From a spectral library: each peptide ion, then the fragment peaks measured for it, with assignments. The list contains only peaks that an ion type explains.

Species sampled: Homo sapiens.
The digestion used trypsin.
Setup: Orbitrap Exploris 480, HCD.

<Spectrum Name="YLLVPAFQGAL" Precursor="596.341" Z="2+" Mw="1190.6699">
<mzs>120.08 132.10 136.08 203.14 249.16 276.13 277.15 388.22 390.24 444.22 489.31 703.37</mzs>
<intensities>31 35 30 17 58 15 100 16 78 42 18 55</intensities>
<assignment>"imm F" "y1" "imm Y" "y2" "a2" "internal-FQ" "b2" "y4" "b3" "internal-PAFQ" "b4" "y7"</assignment>
</Spectrum>
How sure: confident, 99%